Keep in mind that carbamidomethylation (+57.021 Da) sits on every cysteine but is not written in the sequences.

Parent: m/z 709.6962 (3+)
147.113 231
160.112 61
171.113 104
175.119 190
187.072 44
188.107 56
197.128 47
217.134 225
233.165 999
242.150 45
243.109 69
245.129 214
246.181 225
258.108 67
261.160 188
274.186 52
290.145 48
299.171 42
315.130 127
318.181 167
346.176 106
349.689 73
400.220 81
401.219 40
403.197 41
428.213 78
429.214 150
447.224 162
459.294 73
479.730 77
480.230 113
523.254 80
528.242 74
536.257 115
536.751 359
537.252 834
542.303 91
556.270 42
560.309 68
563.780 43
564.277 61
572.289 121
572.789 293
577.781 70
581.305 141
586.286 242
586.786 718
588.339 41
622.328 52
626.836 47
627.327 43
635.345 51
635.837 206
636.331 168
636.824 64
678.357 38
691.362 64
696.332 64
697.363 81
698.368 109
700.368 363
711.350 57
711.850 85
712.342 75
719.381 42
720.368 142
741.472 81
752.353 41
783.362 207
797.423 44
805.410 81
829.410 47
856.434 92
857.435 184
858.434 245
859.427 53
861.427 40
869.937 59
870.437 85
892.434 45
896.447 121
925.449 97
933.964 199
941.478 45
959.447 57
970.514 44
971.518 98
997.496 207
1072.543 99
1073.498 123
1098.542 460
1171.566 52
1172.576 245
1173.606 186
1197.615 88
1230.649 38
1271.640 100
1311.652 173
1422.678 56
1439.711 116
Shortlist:
  FIGAEGIQNVTTLSDYKDR, near certain, 99%
Mods: none
Formula: C93H147N25O32
Calculated mass: 2126.0644 Da
Precursor mass error: +1.1 ppm
Bonds covered: 15 of 18
Source protein: Thiol peroxidase (tpx, Q1CYA4)
Residues: 98-116
Organism: Myxococcus xanthus
Observed mass: 2126.067 Da
Order not shown by the fragments: F1-I2, G6-I7, Y16-K17
Matched peaks:
ion	m/z
y1+	175.119
a2+	233.165
internal IGA	242.150
internal GAE	258.108
b2+	261.160
y2+	290.145
internal GIQ	299.171
internal GAEG	315.130
b3+	318.181
y3-NH3+	401.219
internal EGIQ	428.213
y4-NH3+	564.277
y4+	581.305
y5+	696.332
y12-H2O++	711.350
y12-NH3++	711.850
y6+	783.362
y14++	805.410
y15-NH3++	861.427
y15++	869.937
y15++ isotope	870.437
y7+	896.447
y17-NH3++	925.449
y17++	933.964
y8+	997.496
y9+	1098.542
y10+	1197.615
y11+	1311.652
y12-NH3+	1422.678
y12+	1439.711

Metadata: Source organism: Myxococcus xanthus DK 1622. Recorded for this sample: strain: DK1622 derivative. The digest was prepared with trypsin. Measurements were performed with Q Exactive as the instrument.